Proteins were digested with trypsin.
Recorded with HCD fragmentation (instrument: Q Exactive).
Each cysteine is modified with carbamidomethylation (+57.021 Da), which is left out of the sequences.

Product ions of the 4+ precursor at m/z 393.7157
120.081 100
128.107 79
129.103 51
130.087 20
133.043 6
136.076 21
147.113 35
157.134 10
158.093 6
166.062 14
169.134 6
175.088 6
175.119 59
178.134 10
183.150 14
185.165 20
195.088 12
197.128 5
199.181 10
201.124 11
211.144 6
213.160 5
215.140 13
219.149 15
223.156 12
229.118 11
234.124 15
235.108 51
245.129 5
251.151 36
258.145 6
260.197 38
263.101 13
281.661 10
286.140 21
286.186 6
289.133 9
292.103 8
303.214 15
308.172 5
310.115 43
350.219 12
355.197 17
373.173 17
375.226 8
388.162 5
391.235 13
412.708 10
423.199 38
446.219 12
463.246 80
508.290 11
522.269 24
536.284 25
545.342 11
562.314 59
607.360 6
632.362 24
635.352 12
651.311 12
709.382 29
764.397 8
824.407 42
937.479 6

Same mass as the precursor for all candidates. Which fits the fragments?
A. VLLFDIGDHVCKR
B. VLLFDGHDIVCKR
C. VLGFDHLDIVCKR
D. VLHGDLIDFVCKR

It is D, VLHGDLIDFVCKR. b and y ion matches: 6 for A, 6 for B, 6 for C and 13 for D.

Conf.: confident
Fragment matches: 175.119 y1+ +R, 303.214 y2+ +K, 463.246 y3+ +C, 562.314 y4+ +V, 281.661 y4++, 709.382 y5+ +F, 355.197 y5++, 824.407 y6+ +D, 412.708 y6++, 213.160 b2+ +VL, 350.219 b3+ +H, 522.269 b5+ +GD, 635.352 b6+ +L, 158.093 y1-NH3+, 286.186 y2-NH3+, 446.219 y3-NH3+, 185.165 a2+, 607.360 a6+, 286.140 int GDL, 308.172 int LHG, 310.115 int HGD, 423.199 int LHGD, 120.081 immonium F, 133.043 immonium C(cam)